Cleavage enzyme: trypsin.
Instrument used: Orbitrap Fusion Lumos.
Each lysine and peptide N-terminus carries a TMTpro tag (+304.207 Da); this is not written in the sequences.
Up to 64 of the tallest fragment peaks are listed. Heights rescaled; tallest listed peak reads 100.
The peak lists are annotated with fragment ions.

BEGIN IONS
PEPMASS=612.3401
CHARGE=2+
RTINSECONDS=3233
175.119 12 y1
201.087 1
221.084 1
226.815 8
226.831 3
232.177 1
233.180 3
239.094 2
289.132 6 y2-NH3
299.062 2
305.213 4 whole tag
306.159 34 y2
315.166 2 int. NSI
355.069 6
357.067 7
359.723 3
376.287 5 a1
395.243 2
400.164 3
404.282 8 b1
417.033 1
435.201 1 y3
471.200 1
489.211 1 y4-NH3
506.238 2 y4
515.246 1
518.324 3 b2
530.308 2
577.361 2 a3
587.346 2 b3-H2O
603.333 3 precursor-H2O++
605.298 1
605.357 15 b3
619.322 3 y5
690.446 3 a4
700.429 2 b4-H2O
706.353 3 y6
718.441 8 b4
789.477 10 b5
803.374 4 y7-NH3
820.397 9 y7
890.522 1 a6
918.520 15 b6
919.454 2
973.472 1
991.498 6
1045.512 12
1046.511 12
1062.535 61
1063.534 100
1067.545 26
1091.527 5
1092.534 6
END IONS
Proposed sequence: VNSIAEMR 0.99
PTMs: only the fixed ones; Formula: C45[13C]7H91N13[15N]2O16S; Precursor mass error: -0.7 ppm; Share of listed intensity explained: 36%; Bond coverage: 7 of 7; Order not fixed by the main ion series: none